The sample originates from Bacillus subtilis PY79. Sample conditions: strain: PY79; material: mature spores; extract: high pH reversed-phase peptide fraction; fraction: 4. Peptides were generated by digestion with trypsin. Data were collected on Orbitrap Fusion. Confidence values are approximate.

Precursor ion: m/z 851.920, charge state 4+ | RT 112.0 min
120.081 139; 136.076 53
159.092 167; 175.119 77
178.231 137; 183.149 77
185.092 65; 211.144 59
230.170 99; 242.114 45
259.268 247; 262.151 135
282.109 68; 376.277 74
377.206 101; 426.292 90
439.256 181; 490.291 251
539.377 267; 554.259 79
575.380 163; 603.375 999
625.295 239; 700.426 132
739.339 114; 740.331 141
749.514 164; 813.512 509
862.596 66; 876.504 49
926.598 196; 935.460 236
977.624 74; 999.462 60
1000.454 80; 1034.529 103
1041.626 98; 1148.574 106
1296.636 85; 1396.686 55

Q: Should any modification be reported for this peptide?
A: Yes: a TMT 6/10/11-plex tag on the N-terminus, oxidation on M1 and oxidation on M20.

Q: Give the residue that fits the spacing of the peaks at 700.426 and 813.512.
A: The gap comes to 113.086. The residue that fits is leucine or isoleucine (L/I), residue mass 113.084.

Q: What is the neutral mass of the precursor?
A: The value is 3403.651 Da, the product of (m/z − 1.00728) and 4.

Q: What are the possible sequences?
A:
- [TMT6plex]-M[Oxidation]IIPLLDTTGVWDDETFNVM[Oxidation]LNAYESR [0.99]

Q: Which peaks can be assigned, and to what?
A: 175.119 = y1 +R, 262.151 = y2 +S, 554.259 = y4 +YE, 625.295 = y5 +A, 739.339 = y6 +N, 999.462 = y8 +M[Oxidation]L, 377.206 = b1 +[TMT6plex]-M[Oxidation], 490.291 = b2 +I, 603.375 = b3 +I, 700.426 = b4 +P, 813.512 = b5 +L, 926.598 = b6 +L, 1041.626 = b7 +D, 935.460 = y8-CH4SO, 1034.529 = y9-CH4SO, 1148.574 = y10-CH4SO, 1396.686 = y12-CH4SO, 426.292 = b2-CH4SO, 539.377 = b3-CH4SO, 749.514 = b5-CH4SO, 862.596 = b6-CH4SO, 977.624 = b7-CH4SO, 575.380 = a3, 183.149 = int IP-CO, 211.144 = int IP, 439.256 = int PLLD, 120.081 = imm(F), 136.076 = imm(Y), 159.092 = imm(W), 230.170 = tag ion

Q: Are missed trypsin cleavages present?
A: It has none.

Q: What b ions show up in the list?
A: b1, b2, b3, b4, b5, b6 and b7.

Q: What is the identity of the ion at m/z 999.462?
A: Ion: y8. m/z: 999.462. Corresponds to the last 8 residues (MLNAYESR), charge 1+.